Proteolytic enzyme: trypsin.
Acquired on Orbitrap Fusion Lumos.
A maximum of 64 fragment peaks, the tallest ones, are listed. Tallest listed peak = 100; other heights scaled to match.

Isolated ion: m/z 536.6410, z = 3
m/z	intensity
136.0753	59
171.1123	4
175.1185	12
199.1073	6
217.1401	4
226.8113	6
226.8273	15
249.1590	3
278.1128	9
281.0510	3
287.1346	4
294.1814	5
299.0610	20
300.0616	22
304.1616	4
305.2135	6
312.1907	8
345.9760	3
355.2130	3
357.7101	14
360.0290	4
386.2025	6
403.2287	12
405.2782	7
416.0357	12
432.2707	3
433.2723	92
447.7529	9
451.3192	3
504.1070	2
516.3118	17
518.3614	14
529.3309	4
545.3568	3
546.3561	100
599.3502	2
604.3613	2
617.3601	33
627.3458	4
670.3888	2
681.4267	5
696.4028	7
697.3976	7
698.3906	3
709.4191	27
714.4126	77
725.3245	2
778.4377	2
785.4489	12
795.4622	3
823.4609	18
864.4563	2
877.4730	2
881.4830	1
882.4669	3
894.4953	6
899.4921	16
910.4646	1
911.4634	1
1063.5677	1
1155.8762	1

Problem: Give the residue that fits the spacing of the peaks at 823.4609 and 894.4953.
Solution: Delta = 71.0344; match: alanine (A) (residue mass 71.0371).

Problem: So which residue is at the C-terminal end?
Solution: Arginine, i.e. R.

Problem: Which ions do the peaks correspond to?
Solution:
175.1185,y1 +R
304.1616,y2 +E
403.2287,y3 +V
516.3118,y4 +I
617.3601,y5 +T
714.4126,y6 +P
357.7101,y6(2+)
785.4489,y7 +A
899.4921,y8 +N
433.2723,b1 +(tmtpro)-Q
546.3561,b2 +L
709.4191,b3 +Y
823.4609,b4 +N
894.4953,b5 +A
287.1346,y2-17
386.2025,y3-17
599.3502,y5-18
696.4028,y6-18
881.4830,y8-18
882.4669,y8-17
529.3309,b2-17
877.4730,b5-17
405.2782,a1
518.3614,a2
681.4267,a3
795.4622,a4
171.1123,internal-PT-28
199.1073,internal-PT
278.1128,internal-YN
294.1814,internal-PTI-18
312.1907,internal-PTI
136.0753,immonium Y
305.2135,whole tag

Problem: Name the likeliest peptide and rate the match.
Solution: (tmtpro)-QLYNAPTIVER (confident)

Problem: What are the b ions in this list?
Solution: b1, b2, b3, b4 and b5.